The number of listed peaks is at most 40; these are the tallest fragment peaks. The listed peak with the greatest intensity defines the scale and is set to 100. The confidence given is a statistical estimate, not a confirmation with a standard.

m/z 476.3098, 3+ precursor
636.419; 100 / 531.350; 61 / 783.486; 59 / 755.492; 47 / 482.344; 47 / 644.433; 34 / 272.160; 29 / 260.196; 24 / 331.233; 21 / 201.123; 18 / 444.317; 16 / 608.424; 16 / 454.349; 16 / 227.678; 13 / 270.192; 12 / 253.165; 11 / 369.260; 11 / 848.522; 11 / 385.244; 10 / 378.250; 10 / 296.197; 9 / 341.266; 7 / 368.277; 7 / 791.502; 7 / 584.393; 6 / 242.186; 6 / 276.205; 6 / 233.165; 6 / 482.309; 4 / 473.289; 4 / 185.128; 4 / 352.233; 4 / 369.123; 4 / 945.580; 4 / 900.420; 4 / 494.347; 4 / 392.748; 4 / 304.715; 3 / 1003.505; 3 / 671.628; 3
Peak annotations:
y2+ +LK	260.196
y3+ +A	331.233
y4+ +L	444.317
y5+ +S	531.350
y6+ +L	644.433
y7+ +F	791.502
y8+ +G	848.522
y9+ +P	945.580
y9++	473.289
b2+ +LR	270.192
b3+ +V	369.260
b4+ +L	482.344
b6+ +PG	636.419
b7+ +F	783.486
y2-H2O+	242.186
b2-NH3+	253.165
b3-NH3+	352.233
b4-NH3++	233.165
a3+	341.266
a4+	454.349
a6+	608.424
a7+	755.492
internal LA	185.128
internal LS	201.123
internal SLA	272.160
internal LSLA	385.244
Best candidate: LRVLPGFLSLALK
Confidence in the match: almost certain
PTMs: none | Monoisotopic mass: 1425.9072 Da | Share of listed intensity explained: 88% | Cleavages seen: 10 of 12 | Protein match: Uncharacterized protein (CT0912, Q8KDY2) | Organism: Chlorobaculum tepidum | Order not shown by the fragments: L1-R2, L12-K13

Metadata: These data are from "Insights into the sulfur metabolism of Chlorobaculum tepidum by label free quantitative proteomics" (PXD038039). Taxon: Chlorobaculum tepidum TLS. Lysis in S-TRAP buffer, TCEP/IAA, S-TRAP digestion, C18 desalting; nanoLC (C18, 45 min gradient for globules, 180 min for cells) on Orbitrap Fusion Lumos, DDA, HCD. Proteolysis: trypsin. Note that fragmentation was by HCD.